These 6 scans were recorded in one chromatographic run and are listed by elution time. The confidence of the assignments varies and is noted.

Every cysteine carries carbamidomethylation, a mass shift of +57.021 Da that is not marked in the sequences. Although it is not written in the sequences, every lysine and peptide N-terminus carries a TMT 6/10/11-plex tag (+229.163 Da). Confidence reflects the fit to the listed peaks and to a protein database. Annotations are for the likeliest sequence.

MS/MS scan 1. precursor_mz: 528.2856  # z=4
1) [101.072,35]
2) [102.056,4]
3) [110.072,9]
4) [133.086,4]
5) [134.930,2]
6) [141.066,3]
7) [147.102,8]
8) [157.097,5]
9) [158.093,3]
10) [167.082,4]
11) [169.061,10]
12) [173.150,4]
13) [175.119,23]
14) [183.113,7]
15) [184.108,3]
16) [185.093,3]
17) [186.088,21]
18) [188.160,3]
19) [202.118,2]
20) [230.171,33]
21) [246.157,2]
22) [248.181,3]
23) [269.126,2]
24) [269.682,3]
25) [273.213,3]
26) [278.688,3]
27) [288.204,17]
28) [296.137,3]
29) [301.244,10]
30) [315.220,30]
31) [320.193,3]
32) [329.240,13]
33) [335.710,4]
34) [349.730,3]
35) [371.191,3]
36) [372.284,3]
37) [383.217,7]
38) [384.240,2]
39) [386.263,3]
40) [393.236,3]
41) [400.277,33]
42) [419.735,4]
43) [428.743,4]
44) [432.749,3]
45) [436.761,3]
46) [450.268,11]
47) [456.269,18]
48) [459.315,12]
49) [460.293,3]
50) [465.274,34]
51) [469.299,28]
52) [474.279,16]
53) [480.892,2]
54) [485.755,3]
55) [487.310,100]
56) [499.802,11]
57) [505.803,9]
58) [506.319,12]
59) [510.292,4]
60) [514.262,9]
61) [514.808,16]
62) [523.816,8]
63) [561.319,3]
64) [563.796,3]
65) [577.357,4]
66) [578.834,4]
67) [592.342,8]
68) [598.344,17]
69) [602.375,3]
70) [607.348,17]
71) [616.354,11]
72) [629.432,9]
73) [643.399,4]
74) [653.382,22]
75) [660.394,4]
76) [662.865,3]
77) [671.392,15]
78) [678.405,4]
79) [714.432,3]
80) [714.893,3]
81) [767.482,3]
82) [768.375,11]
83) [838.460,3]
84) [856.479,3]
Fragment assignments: y1 +R = 175.119, y3 +PK = 629.432, y3²⁺ = 315.220, y6²⁺ +SSS[+79.9663] = 485.755, y7²⁺ +G = 514.262, y8²⁺ +V = 563.796, b1 +V = 329.240, b2 +A = 400.277, b3 +S = 487.310, b5 +PS = 671.392, b7 +QG = 856.479, y1-NH3 = 158.093, y4-H3PO4²⁺ = 349.730, y6-H3PO4²⁺ = 436.761, y7-H3PO4²⁺ = 465.274, y8-H3PO4²⁺ = 514.808, y9-H3PO4²⁺ = 578.834, y10-H3PO4²⁺ = 607.348, y12-H3PO4²⁺ = 714.893, b3-H2O = 469.299, b5-H2O = 653.382, b7-H2O = 838.460, a1 = 301.244, a2 = 372.284, a3 = 459.315, a5 = 643.399, VG internal = 157.097, SP-H2O internal = 167.082, SP internal = 185.093, QG internal = 186.088, Q immonium = 101.072, cleaved tag = 230.171
Ranked matches: {"VASPSQGQVGSSS[+79.9663]PKR": "90%", "VASPSQGQVGS[+79.9663]SSPKR": "5%"}
The site of the modification is ambiguous.
Share of listed intensity explained: 63%

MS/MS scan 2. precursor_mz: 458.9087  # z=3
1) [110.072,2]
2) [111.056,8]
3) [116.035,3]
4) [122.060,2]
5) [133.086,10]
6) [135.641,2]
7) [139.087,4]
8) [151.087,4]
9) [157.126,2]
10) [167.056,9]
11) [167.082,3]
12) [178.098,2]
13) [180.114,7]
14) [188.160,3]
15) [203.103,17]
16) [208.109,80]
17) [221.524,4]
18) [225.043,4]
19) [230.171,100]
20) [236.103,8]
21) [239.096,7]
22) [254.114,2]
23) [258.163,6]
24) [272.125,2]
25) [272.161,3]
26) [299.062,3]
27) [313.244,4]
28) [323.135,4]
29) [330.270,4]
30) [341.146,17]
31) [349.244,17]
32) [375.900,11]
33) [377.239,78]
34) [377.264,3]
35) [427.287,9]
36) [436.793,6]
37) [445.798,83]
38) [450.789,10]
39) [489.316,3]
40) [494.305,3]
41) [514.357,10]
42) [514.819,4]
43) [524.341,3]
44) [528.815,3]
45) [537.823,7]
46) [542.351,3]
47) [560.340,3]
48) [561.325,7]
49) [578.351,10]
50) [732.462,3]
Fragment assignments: y2 +PS = 203.103, b1 +F = 377.239, y3-H2O = 272.125, b4-H3PO4²⁺ = 450.789, b5-H3PO4²⁺ = 494.305, b6-H3PO4²⁺ = 537.823, a1 = 349.244, cleaved tag = 230.171
Ranked matches: {"FPS[+79.9663]KSSPS": "45%", "FPSKS[+79.9663]SPS": "35%", "FPSKSS[+79.9663]PS": "20%"}
The site of the modification is ambiguous.

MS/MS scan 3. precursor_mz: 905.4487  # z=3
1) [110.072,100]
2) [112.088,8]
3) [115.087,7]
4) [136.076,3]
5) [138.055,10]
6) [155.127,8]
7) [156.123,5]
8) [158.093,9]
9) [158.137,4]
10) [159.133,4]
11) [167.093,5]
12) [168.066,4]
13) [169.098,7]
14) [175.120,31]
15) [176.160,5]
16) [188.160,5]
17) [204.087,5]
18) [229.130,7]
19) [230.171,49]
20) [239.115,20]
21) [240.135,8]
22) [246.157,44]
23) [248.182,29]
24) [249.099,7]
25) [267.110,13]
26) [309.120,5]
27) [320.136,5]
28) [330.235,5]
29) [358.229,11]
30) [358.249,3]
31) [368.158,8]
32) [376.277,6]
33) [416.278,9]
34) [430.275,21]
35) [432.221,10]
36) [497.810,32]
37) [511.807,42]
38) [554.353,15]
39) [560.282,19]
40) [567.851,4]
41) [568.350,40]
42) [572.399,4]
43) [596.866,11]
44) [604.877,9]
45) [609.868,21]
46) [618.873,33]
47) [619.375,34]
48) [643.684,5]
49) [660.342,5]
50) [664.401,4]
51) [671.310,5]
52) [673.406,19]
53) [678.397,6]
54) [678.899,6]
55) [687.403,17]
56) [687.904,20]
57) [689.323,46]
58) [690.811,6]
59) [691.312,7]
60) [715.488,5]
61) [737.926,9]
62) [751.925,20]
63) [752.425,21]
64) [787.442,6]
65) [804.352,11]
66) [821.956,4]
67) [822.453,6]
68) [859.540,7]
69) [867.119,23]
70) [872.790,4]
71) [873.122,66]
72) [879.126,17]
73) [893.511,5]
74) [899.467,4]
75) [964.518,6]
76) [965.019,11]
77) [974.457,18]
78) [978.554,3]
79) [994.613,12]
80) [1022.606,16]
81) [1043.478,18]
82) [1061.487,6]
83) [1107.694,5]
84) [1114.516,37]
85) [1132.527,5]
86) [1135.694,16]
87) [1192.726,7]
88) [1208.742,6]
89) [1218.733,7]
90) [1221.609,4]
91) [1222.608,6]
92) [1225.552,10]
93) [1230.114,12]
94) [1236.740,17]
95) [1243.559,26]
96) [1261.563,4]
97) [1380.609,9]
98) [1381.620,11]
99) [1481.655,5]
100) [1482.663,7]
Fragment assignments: y1 +R = 175.120, y2 +A = 246.157, y4 +GE = 432.221, y5 +Q = 560.282, y6 +E = 689.323, y7 +D = 804.352, y9 +GL = 974.457, b1 +Q = 358.229, b2 +K = 715.488, b2²⁺ = 358.249, b4 +GS = 859.540, b4²⁺ = 430.275, b5 +Y = 1022.606, b5²⁺ = 511.807, b6 +L = 1135.694, b6²⁺ = 568.350, b7 +T = 1236.740, b7²⁺ = 618.873, b8²⁺ +H = 687.403, b9²⁺ +E = 751.925, b10²⁺ +A = 787.442, y1-NH3 = 158.093, y2-NH3 = 229.130, y6-H2O = 671.310, y10-H3PO4 = 1043.478, y11-H3PO4 = 1114.516, y12-H3PO4 = 1243.559, y13-H3PO4 = 1380.609, y13-H3PO4²⁺ = 690.811, y14-H3PO4 = 1481.655, b7-H2O = 1218.733, b7-H2O²⁺ = 609.868, b8-H2O²⁺ = 678.397, b11-H3PO4²⁺ = 821.956, b14-H3PO4²⁺ = 964.518, a1 = 330.235, a5 = 994.613, a6 = 1107.694, a7 = 1208.742, p-H3PO4³⁺ = 872.790, TH internal = 239.115, HE-H2O internal = 249.099, HE internal = 267.110, THE internal = 368.158, H immonium = 110.072, R-NH3 immonium = 112.088, Y immonium = 136.076, cleaved tag = 230.171, b7²⁺ 13C = 619.375, b8-H2O²⁺ 13C = 678.899, b8²⁺ 13C = 687.904, y13-H3PO4²⁺ 13C = 691.312, b9²⁺ 13C = 752.425, b11-H3PO4²⁺ 13C = 822.453, b14-H3PO4²⁺ 13C = 965.019, y13-H3PO4 13C = 1381.620, y14-H3PO4 13C = 1482.663
Ranked matches: {"QKGSYLTHEAS[+79.9663]GLDEQGEAR": "99%"}
Share of listed intensity explained: 69%

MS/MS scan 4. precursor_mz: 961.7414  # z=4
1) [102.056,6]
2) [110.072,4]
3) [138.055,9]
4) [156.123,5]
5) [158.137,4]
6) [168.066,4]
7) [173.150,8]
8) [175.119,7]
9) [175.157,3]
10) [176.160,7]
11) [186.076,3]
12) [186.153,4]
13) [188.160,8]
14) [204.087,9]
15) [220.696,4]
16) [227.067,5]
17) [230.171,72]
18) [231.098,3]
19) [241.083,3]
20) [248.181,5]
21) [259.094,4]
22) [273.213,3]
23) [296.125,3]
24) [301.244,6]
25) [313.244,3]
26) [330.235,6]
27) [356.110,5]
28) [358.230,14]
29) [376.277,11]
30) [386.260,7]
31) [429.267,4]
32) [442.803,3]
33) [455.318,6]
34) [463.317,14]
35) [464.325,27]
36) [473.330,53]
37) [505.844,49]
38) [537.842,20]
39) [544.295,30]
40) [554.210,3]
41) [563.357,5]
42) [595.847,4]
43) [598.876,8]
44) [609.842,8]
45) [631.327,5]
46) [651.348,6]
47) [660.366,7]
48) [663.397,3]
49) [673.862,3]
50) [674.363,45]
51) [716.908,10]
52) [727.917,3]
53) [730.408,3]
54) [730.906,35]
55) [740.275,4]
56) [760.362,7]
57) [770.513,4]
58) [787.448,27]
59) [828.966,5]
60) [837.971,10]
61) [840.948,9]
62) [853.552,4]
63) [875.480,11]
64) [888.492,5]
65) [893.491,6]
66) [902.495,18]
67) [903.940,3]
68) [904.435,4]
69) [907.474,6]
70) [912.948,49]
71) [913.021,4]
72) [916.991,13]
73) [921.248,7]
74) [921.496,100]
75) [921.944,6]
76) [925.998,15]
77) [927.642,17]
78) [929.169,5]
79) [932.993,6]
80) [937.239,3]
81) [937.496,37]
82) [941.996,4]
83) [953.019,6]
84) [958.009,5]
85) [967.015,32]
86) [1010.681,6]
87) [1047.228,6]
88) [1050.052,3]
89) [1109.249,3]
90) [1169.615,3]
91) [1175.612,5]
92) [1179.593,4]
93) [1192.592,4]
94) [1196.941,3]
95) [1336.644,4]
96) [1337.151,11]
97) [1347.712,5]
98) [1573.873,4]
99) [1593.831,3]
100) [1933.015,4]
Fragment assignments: y1 +K = 376.277, y2 +P = 473.330, y4 +PK = 927.642, y4²⁺ = 464.325, y5²⁺ +M[+15.9949] = 537.842, b1 +Q = 358.230, b2 +A = 429.267, b3 +D = 544.295, b4 +S = 631.327, b7²⁺ +ETK = 609.842, b8 +E = 1347.712, b8²⁺ = 674.363, b9²⁺ +I = 730.906, b10²⁺ +I = 787.448, b11²⁺ +T = 837.971, b12²⁺ +E = 902.495, b13 +E = 1933.015, b13²⁺ = 967.015, y2-H2O = 455.318, y5-CH4SO = 1010.681, y5-CH4SO²⁺ = 505.844, y12-H3PO4²⁺ = 907.474, b11-H2O²⁺ = 828.966, b12-H2O²⁺ = 893.491, b13-H2O²⁺ = 958.009, b15-H3PO4²⁺ = 1050.052, b20-H3PO4²⁺ = 1336.644, a1 = 330.235, p-H3PO4⁴⁺ = 937.239, E immonium = 102.056, cleaved tag = 230.171, b20-H3PO4²⁺ 13C = 1337.151
Ranked matches: {"QADSETKEIITEEPS[+79.9663]EEEADM[+15.9949]PKPK": "99%"}
Share of listed intensity explained: 51%

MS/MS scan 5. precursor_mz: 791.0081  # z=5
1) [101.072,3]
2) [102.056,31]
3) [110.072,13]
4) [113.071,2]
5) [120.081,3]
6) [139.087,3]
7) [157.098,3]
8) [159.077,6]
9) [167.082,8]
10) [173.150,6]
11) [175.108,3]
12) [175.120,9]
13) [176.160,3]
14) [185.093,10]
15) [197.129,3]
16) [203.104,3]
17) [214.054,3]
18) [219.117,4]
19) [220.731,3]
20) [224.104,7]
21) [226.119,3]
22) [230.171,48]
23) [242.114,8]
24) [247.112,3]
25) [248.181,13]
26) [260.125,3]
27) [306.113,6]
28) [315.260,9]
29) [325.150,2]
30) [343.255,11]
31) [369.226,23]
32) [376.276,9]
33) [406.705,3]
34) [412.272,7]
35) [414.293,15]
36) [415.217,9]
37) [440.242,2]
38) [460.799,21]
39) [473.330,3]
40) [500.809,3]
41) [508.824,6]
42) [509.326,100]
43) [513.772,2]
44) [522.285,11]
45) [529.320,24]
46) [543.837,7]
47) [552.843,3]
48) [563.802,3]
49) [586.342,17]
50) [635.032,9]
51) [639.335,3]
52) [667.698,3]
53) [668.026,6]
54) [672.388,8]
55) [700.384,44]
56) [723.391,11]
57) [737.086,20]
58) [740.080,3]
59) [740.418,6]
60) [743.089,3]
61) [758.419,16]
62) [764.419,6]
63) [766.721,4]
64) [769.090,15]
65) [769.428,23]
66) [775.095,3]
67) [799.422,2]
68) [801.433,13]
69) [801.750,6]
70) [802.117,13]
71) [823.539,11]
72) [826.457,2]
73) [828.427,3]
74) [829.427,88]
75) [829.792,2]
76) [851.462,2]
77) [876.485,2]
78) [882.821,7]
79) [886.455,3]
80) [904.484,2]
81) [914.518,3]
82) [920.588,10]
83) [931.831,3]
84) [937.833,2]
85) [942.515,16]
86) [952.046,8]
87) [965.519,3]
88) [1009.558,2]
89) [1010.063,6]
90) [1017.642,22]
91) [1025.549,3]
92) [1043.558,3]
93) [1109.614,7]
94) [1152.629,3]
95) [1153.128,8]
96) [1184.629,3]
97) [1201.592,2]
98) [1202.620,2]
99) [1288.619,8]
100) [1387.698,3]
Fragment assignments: y1 +R = 175.120, y3 +PP = 369.226, y5 +PK = 823.539, y5²⁺ = 412.272, y6 +P = 920.588, y6²⁺ = 460.799, y7 +P = 1017.642, y7²⁺ = 509.326, y13³⁺ = 667.698, y17³⁺ = 801.750, b1 +I = 343.255, b2 +A = 414.293, b3 +D = 529.320, b4 +G = 586.342, b5 +N = 700.384, b6 +E = 829.427, b7 +I = 942.515, b8 +T = 1043.558, y7-NH3²⁺ = 500.809, y8-H3PO4²⁺ = 543.837, y13-H3PO4²⁺ = 952.046, y14-H3PO4²⁺ = 1009.558, y16-H3PO4²⁺ = 1109.614, y17-H3PO4²⁺ = 1153.128, b8-H2O = 1025.549, a1 = 315.260, a5 = 672.388, a6 = 801.433, a7 = 914.518, TG internal = 159.077, TT-CO internal = 175.108, TT-H2O internal = 185.093, TT internal = 203.104, M[+15.9949]V-CO internal = 219.117, TTG-H2O internal = 242.114, M[+15.9949]V internal = 247.112, TTG internal = 260.125, GTM[+15.9949] internal = 306.113, Q immonium = 101.072, E immonium = 102.056, cleaved tag = 230.171
Ranked matches: {"IADGNEITTGTM[+15.9949]VSSIDSEKQDS[+79.9663]PPPKPPR": "95%"}
Share of listed intensity explained: 66%

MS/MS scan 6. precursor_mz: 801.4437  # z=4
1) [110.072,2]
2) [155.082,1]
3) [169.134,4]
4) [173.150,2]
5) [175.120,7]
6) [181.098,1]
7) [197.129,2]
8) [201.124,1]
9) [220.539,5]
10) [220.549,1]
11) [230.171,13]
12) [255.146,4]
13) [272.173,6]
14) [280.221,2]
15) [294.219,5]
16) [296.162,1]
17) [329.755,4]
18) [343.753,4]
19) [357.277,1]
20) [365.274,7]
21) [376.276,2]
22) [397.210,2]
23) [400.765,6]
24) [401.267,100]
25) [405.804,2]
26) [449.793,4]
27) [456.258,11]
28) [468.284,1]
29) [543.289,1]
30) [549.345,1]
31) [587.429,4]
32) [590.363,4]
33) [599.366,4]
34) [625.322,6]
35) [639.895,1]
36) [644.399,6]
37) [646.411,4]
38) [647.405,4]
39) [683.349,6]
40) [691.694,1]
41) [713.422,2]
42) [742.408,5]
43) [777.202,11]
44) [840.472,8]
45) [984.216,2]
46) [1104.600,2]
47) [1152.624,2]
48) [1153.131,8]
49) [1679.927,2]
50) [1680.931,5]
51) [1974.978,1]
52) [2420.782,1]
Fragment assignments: y1 +R = 175.120, y2 +P = 272.173, y4 +PS = 456.258, y5 +S = 543.289, b1 +K = 587.429, b1²⁺ = 294.219, b2²⁺ +V = 343.753, b3²⁺ +D = 401.267, b4²⁺ +P = 449.793, b7²⁺ +PTT = 599.366, b9²⁺ +VE = 713.422, y2-NH3 = 255.146, y7-H3PO4 = 683.349, y13-H3PO4²⁺ = 742.408, y15-H3PO4 = 1679.927, y15-H3PO4²⁺ = 840.472, y21-H3PO4²⁺ = 1152.624, b7-H2O²⁺ = 590.363, b8-H2O²⁺ = 639.895, PV-CO internal = 169.134, PV internal = 197.129, TV internal = 201.124, PPT internal = 296.162, PPTT internal = 397.210, PPTTVE internal = 625.322, cleaved tag = 230.171
Ranked matches: {"KVDPPTTVEPVSLGKADS[+79.9663]ASPSPR": "80%", "KVDPPTTVEPVSLGKADSAS[+79.9663]PSPR": "10%", "KVDPPTTVEPVS[+79.9663]LGKADSASPSPR": "5%"}
The site of the modification is ambiguous.

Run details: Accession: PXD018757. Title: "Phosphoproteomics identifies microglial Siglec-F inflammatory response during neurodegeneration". Species of origin: Mus musculus. Conditions of this sample: method: TMT labelled, phosphopeptide enrichment, LC-MS/MS. The peptides come from proteins digested with trypsin. Precursors were fragmented using HCD.